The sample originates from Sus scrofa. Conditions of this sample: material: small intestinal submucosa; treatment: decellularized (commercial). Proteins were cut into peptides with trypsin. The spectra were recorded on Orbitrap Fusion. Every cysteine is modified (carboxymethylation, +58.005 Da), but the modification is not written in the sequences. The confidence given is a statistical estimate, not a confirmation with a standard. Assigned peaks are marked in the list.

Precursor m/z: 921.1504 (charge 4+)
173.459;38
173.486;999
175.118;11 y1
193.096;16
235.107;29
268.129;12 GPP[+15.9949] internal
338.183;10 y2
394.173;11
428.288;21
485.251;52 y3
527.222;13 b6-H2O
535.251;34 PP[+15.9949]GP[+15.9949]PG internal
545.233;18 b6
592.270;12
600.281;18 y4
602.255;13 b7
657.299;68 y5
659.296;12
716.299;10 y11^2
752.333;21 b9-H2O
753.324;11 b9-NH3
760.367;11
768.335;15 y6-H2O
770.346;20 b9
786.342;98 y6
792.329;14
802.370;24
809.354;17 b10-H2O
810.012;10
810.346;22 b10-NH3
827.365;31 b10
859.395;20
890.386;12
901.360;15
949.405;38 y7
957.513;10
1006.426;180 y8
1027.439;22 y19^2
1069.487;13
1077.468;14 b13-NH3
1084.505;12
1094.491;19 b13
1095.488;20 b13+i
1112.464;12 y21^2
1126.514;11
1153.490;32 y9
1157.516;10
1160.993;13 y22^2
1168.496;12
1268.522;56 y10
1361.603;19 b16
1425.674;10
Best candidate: GSQGSQGPAGPP[+15.9949]GP[+15.9949]PGPP[+15.9949]GPP[+15.9949]GPSGGGYDFGYEGDFYR, 35% or GSQGSQGPAGPP[+15.9949]GPP[+15.9949]GPP[+15.9949]GP[+15.9949]PGPSGGGYDFGYEGDFYR, 35% or other, 30%